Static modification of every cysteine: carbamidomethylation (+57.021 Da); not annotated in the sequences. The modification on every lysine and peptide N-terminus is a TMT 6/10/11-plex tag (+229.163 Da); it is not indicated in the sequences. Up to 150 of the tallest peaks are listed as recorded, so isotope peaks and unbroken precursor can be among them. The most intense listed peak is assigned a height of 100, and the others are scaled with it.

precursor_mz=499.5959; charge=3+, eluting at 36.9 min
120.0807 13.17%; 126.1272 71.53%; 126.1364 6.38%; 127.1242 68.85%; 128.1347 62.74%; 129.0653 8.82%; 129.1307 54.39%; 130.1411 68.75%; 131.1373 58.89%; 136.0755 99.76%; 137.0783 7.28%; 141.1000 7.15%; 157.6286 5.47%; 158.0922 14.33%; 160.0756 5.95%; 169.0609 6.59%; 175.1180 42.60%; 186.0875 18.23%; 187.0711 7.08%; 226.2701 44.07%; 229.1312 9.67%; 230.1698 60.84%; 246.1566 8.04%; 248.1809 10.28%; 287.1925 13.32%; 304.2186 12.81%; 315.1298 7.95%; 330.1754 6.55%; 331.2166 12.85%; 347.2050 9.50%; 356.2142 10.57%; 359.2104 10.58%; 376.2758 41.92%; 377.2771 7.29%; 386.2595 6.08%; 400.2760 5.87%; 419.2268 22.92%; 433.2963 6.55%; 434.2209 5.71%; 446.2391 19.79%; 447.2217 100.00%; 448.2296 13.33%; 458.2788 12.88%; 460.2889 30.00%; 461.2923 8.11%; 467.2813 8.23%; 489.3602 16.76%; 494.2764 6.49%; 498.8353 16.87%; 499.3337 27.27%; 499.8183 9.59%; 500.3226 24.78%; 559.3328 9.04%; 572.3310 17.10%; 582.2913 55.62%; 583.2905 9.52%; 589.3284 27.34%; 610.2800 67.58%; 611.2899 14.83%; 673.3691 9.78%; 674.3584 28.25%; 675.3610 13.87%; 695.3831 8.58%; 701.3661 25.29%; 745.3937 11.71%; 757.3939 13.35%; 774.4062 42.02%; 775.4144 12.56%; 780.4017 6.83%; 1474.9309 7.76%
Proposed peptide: GCYIGQELTAR
Certainty: 0.99
PTMs: only the fixed ones; Molecular formula: C61[13C]4H106N17[15N]O20S; Monoisotopic mass: 1495.7656 Da; Precursor mass error: +0.2 ppm; Matched intensity: 67%; Cleavages seen: 10 of 10; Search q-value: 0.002; Source protein: Iron-sulfur cluster assembly factor IBA57, mitochondrial (IBA57, Q5T440); Order taken from the database: none
Annotated peaks: 175.12 y1, 246.16 y2, 347.21 y3, 460.29 y4, 589.33 y5, 774.41 y7, 287.19 b1, 447.22 b2, 610.28 b3, 780.40 b5, 158.09 y1-NH3, 229.13 y2-NH3, 330.18 y3-NH3, 757.39 y7-NH3, 419.23 a2, 582.29 a3, 186.09 GQ internal, 315.13 GQE internal, 136.08 Imm-Y, 230.17 intact tag, 126.13 tag reporter, 126.14 tag reporter, 127.12 tag reporter, 128.13 tag reporter, 129.13 tag reporter, 130.14 tag reporter, 131.14 tag reporter, 137.08 Imm-Y iso1, 461.29 y4 iso1, 583.29 a3 iso1, 775.41 y7 iso1

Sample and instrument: The sample comes from Homo sapiens. Sample details: strain: SaOS-2; material: osteosarcoma cells; tmt mix: MST4 overexpression and empty vector control, three replicates each. The proteins had been digested by trypsin. Fragmentation: HCD; instrument: Orbitrap Fusion.